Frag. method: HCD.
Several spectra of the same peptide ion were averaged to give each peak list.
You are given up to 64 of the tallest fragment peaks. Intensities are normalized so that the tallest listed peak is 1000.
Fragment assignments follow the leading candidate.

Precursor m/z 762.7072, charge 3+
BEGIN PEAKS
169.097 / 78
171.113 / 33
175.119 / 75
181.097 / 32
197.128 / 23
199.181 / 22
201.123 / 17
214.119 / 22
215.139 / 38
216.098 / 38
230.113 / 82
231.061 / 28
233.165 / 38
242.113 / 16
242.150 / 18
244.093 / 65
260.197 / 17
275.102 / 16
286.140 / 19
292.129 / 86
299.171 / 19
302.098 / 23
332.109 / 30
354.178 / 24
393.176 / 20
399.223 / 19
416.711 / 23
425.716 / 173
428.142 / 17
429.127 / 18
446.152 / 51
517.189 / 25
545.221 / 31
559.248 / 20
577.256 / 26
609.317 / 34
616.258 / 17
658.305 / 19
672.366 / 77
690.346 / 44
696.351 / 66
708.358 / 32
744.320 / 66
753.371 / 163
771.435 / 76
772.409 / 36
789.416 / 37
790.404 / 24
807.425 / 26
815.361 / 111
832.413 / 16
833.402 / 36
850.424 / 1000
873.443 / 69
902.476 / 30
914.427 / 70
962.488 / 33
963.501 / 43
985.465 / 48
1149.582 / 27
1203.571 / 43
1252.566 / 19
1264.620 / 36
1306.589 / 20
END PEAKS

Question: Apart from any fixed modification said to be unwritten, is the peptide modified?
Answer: No, none to report.

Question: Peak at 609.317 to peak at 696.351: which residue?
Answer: A difference of 87.034 is observed; it matches serine (S), residue mass 87.032.

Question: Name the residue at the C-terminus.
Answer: Arginine, R.

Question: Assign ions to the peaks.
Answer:
| m/z | ion |
|---|---|
| 175.119 | y1 |
| 197.128 | internal TI-H2O |
| 214.119 | internal VN |
| 215.139 | internal TI |
| 216.098 | internal NT |
| 230.113 | internal QT |
| 231.061 | internal DD |
| 242.113 | internal PGS |
| 275.102 | b2-NH3 |
| 292.129 | b2 |
| 302.098 | internal DDA |
| 332.109 | internal TDD |
| 393.176 | b3 |
| 416.711 | y8-H2O²⁺ |
| 425.716 | y8²⁺ |
| 446.152 | internal NTDD |
| 577.256 | b5-H2O |
| 609.317 | y5 |
| 690.346 | b6-H2O |
| 696.351 | y6 |
| 708.358 | b6 |
| 753.371 | y7 |
| 789.416 | b7-H2O |
| 790.404 | b7-NH3 |
| 807.425 | b7 |
| 832.413 | y8-H2O |
| 833.402 | y8-NH3 |
| 850.424 | y8 |
| 963.501 | y9 |
| 1149.582 | y11 |
| 1252.566 | b11 |
| 1306.589 | b12-NH3 |

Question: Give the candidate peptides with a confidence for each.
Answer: YQTTTIVNTDDAIPGSGMFVR
Match probability: 99%

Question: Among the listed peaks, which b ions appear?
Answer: b2, b3, b6, b7 and b11.

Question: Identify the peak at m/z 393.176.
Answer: m/z 393.176 is identified as b3, representing the first 3 residues (YQT), charge 1+.

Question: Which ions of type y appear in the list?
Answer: y1, y5, y6, y7, y8, y9 and y11.

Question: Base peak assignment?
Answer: The signal at m/z 850.424 is annotated y8: the last 8 residues (PGSGMFVR), charge 1+.